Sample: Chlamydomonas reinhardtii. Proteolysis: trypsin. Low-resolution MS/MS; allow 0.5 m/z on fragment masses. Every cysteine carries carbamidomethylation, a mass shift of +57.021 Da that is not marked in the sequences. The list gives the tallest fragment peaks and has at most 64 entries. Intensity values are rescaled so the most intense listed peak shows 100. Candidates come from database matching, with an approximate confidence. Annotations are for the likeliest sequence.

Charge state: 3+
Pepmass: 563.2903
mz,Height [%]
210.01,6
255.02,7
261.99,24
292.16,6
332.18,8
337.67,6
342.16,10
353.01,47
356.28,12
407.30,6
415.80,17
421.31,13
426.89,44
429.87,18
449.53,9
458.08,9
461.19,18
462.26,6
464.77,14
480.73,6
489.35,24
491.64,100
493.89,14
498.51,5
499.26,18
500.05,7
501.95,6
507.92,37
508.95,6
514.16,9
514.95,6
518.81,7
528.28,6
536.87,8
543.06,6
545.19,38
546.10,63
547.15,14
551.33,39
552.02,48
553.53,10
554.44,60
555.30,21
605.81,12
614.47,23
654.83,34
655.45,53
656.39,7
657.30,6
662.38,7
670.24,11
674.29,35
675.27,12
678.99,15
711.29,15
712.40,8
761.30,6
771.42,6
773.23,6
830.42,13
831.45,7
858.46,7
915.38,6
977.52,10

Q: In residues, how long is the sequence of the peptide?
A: Number of residues: 15.

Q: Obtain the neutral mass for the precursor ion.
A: From (m/z − 1.00728) × 3 we get 1686.849 Da.

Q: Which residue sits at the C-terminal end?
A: Lysine (K).

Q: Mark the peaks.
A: 332.18 y3, 337.67 y6^2+, 356.28 b6^2+, 415.80 y8^2+, 429.87 b7^2+, 458.08 b8^2+, 461.19 y4, 462.26 y4 13C, 489.35 y9^2+, 507.92 b9^2+, 536.87 y10-H2O^2+, 546.10 y10^2+, 614.47 b11^2+, 674.29 y6, 675.27 y6 13C, 678.99 b12^2+, 711.29 b6, 712.40 b6 13C, 773.23 y7, 830.42 y8, 831.45 y8 13C, 858.46 b7, 915.38 b8, 977.52 y9

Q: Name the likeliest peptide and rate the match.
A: QHANFLFGVNVENAK - 99%

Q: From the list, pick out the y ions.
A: y3, y4, y6, y7, y8, y9 and y10.

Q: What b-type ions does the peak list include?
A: b6, b7, b8, b9, b11 and b12.